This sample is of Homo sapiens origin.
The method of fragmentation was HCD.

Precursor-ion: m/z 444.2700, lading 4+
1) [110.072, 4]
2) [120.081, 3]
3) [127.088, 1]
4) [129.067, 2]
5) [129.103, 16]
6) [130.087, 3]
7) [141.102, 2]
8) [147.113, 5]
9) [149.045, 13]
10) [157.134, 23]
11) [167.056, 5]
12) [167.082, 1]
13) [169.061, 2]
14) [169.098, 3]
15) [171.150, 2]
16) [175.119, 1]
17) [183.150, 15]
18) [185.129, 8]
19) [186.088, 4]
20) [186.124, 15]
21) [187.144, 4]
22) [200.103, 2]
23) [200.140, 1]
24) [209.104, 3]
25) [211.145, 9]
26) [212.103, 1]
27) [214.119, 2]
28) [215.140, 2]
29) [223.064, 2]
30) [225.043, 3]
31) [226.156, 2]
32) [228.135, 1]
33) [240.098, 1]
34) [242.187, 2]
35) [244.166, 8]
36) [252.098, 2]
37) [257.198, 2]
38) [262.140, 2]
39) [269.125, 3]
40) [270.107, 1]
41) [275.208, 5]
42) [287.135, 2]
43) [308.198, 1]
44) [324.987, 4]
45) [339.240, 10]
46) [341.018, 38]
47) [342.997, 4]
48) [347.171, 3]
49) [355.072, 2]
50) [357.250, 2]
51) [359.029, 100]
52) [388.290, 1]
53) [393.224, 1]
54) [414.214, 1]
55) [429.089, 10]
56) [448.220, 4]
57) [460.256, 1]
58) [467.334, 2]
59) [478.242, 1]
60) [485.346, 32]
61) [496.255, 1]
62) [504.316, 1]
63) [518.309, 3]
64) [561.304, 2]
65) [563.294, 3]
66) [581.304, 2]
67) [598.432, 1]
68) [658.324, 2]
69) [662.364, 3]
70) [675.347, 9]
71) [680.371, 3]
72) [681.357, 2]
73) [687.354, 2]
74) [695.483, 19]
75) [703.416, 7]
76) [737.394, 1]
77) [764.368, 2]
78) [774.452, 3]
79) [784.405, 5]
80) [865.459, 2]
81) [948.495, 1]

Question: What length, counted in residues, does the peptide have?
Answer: 17 amino acid residues.

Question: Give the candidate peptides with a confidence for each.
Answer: ALAHSTVGQTLPIPLKK - 99%

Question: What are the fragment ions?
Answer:
147.113,y1
275.208,y2
388.290,y3
485.346,y4
598.432,y5
695.483,y6
185.129,b2
393.224,b4
581.304,b6
680.371,b7
737.394,b8
865.459,b9
129.103,y1-18
130.087,y1-17
257.198,y2-18
467.334,y4-18
563.294,b6-18
662.364,b7-18
948.495,b10-18
157.134,a2
269.125,int. GQT-18
287.135,int. GQT
308.198,int. PIP
339.240,int. PLK
110.072,imm H

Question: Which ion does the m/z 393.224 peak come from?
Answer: The peak at m/z 393.224 is b4: the first 4 residues (ALAH), charge 1+.

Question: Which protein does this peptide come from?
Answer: Glucokinase regulatory protein (GCKR, Q14397), residues 435 to 451.

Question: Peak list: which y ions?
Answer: y1, y2, y3, y4, y5 and y6.